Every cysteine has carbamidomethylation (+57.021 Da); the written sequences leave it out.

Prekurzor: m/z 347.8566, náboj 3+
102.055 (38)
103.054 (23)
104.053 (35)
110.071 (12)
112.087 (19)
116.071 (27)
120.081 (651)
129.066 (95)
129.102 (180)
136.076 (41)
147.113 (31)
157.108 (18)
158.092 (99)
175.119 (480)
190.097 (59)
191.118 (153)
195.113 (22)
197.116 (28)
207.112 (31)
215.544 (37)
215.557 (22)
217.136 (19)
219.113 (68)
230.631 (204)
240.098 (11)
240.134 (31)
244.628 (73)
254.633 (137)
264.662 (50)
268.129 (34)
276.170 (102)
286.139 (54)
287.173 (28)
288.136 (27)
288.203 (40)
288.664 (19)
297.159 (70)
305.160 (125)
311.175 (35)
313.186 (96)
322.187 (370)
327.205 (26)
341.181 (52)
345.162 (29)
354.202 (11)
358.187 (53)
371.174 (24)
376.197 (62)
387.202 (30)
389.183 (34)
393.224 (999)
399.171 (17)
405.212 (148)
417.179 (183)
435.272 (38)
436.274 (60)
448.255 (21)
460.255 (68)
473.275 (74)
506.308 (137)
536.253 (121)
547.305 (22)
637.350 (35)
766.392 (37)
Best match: FKEMIAFR, probability 99%
PTMs: none | Molecular formula: C49H76N12O11S | Theoretical neutral mass: 1040.5477 Da | Share of listed intensity explained: 64% | Bond coverage: 6 of 7 | Residues whose order the peaks leave open: F1-K2
Matched peaks:
  175.119 y1
  322.187 y2
  393.224 y3
  197.116 y3++
  506.308 y4
  637.350 y5
  766.392 y6
  276.170 b2
  405.212 b3
  536.253 b4
  157.108 y1-H2O
  158.092 y1-NH3
  305.160 y2-NH3
  376.197 y3-NH3
  387.202 b3-H2O
  191.118 internal-AF-CO
  219.113 internal-AF
  371.174 internal-KEM-H2O
  389.183 internal-KEM
  102.055 imm(E)
  104.053 imm(M)
  112.087 imm(R-NH3)
  120.081 imm(F)

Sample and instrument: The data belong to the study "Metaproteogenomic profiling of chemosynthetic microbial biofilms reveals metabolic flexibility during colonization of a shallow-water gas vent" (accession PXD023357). Sample details: organism: microbial mat metagenome (Epsilon- and Gammaproteobacteria); material: filamentous microbial biofilm; setting: shallow-water marine gas vent, about 3 m depth; extract: total protein, Laemmli buffer and urea, in-gel trypsin digest; method: label-free nanoLC-MS/MS, C18, Q Exactive HF, data-dependent acquisition. Proteins were proteolysed with trypsin.